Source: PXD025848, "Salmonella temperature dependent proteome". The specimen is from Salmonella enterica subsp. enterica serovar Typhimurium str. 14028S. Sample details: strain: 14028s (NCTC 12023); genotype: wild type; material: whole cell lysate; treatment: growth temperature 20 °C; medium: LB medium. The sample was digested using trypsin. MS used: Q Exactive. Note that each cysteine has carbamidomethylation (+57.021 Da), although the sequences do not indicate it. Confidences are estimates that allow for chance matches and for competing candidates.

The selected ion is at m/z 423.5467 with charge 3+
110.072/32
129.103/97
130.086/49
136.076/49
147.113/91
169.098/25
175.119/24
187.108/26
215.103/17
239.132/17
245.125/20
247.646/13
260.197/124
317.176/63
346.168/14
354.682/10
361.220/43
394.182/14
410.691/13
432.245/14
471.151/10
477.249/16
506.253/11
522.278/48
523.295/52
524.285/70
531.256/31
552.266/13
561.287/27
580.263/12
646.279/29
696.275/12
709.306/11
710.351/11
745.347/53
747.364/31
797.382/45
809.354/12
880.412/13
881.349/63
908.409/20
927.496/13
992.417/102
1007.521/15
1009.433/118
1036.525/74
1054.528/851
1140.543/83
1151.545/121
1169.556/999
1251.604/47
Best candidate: VDTRSGEYVSR 99%
Modifications: none
Calculated mass: 1267.6157 Da
Mass error: +2.0 ppm
Explained intensity: 65%
Bonds covered: 8 of 10
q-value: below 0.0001
Neutral mass: 1267.618 Da
Stretches of unproven order: G6-E7, V9-S10
Peak annotations: 136.076 -> immonium Y, 175.119 -> y1, 187.108 -> a2, 215.103 -> b2, 245.125 -> y2-NH3, 361.220 -> y3, 477.249 -> y8++, 524.285 -> y4, 710.351 -> y6, 745.347 -> b7, 797.382 -> y7, 880.412 -> a8, 908.409 -> b8, 1036.525 -> y9-H2O, 1054.528 -> y9, 1151.545 -> y10-H2O, 1169.556 -> y10